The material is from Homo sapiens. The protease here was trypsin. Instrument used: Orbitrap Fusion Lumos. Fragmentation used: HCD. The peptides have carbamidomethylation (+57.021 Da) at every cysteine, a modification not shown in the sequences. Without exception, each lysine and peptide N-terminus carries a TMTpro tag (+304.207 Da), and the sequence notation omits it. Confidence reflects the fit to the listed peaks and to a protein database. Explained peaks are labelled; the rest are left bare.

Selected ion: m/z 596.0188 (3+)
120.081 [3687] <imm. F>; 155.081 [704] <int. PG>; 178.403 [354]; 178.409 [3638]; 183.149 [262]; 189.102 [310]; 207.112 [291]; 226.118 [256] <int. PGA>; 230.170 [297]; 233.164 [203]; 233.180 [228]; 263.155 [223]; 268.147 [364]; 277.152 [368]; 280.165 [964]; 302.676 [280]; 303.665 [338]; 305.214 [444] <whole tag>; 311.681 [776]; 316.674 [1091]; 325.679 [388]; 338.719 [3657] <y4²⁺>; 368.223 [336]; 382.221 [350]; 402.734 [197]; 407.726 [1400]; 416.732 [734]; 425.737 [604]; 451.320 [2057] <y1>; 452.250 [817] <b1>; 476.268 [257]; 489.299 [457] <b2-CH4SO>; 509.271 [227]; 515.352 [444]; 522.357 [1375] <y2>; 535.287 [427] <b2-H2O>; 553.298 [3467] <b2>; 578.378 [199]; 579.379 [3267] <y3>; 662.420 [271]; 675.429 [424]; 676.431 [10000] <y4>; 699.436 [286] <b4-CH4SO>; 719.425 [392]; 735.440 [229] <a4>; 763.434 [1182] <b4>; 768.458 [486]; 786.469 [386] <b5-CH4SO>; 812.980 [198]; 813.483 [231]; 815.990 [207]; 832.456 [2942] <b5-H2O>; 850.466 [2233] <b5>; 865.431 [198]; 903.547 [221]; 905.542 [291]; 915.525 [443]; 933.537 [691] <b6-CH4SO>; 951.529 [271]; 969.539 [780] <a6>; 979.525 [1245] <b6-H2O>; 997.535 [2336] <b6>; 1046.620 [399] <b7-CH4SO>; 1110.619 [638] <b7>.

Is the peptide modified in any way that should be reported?
Yes, list oxidation on M1.

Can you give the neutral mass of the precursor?
1785.035 Da = 3 × (m/z − 1.00728).

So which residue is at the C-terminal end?
That is lysine (K).

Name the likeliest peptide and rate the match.
M[Oxidation]TPLSFIPGAK
Chance of being right: 99%

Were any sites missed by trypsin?
None.

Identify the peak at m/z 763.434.
m/z 763.434 = b4; the first 4 residues (MTPL), charge 1+.

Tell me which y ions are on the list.
y1, y2, y3 and y4.